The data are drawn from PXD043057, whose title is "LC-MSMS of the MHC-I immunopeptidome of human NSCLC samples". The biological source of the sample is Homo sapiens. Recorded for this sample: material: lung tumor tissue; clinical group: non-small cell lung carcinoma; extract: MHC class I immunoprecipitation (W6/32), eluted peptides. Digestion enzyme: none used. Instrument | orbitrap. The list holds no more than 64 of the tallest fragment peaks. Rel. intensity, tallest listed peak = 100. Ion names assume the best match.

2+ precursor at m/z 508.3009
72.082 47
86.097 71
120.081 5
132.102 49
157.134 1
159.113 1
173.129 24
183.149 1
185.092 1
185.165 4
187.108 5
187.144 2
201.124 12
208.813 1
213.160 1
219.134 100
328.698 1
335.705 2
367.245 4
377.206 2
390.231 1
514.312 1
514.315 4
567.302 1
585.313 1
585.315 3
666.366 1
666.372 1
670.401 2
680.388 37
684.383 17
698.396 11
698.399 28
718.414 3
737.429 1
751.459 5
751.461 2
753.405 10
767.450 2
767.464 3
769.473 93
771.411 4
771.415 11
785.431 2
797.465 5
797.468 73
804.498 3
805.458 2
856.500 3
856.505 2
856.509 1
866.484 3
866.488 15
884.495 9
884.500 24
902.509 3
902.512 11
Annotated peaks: y1 132.102; y2 219.134; y7 805.458; y8 902.509; b3 367.245; b4 514.315; b6 698.399; b7 797.468; b8 884.500; y2-H2O 201.124; b6-H2O 680.388; b7-H2O++ 390.231; b8-H2O 866.488; a2 183.149; a6 670.401; a7 769.473; a8 856.505; int. SV-CO 159.113; int. PS 185.092; int. SV 187.108; int. PRFPS 585.315; int. PRFPSV 684.383; imm V 72.082; imm L/I 86.097; imm F 120.081
Suggested sequence: LPRFPSVSL 99%
Mass error: +1.0 ppm
From protein: Proline-rich protein 4 (PRR4, Q16378)
Species: Homo sapiens
Residues whose order the peaks leave open: P5-S6